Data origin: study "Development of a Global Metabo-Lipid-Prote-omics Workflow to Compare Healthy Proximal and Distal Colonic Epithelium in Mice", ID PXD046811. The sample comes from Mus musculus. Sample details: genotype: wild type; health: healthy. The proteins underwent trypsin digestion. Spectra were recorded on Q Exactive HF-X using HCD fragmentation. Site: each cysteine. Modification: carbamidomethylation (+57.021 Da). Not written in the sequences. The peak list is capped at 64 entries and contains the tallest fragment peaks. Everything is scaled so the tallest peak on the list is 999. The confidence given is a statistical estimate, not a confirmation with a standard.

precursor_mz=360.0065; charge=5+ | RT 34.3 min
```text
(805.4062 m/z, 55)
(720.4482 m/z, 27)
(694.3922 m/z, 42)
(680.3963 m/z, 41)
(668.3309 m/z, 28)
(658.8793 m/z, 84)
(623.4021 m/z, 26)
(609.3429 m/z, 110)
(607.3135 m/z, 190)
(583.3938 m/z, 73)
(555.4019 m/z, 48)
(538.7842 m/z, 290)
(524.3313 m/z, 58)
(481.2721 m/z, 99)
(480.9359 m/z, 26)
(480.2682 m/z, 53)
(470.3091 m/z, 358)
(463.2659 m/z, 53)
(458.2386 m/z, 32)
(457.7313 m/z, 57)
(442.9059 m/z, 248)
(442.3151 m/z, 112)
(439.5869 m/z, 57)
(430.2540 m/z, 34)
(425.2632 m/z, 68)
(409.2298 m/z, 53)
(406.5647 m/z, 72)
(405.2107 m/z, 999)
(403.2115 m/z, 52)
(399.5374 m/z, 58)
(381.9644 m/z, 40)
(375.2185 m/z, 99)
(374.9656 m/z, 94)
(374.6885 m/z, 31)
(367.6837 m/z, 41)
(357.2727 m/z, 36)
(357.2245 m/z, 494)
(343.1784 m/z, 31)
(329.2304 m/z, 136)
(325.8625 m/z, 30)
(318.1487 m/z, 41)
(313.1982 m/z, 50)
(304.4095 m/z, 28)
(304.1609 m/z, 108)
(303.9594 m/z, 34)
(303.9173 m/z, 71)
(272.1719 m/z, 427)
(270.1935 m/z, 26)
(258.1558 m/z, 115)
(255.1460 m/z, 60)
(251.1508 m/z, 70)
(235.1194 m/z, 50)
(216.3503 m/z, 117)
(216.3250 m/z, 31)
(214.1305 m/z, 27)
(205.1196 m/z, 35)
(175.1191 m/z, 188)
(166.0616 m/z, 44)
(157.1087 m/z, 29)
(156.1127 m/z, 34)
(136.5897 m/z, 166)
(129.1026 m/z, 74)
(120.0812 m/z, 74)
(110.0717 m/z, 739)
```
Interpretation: RTVILHDRPEVAHPR (confident, 99%)
Theoretical neutral mass: 1794.9965 Da; Matched intensity: 76%; Protein: SAFB-like transcription modulator (Sltm, Q8CH25); Residues: 851-865; Measured neutral mass: 1794.996 Da
Marked peaks: 175.12 = y1, 272.17 = y2, 136.59 = y2^2, 409.23 = y3, 205.12 = y3^2, 480.27 = y4, 481.27 = y8^2, 538.78 = y9^2, 607.31 = y10^2, 405.21 = y10^3, 442.91 = y11^3, 258.16 = b2, 357.22 = b3, 470.31 = b4, 583.39 = b5, 720.45 = b6, 609.34 = b10^2, 406.56 = b10^3, 658.88 = b11^2, 439.59 = b11^3, 694.39 = b12^2, 463.27 = b12^3, 157.11 = y1-H2O, 255.15 = y2-NH3, 329.23 = a3, 442.32 = a4, 555.40 = a5, 235.12 = int HP, 251.15 = int LH, 110.07 = imm H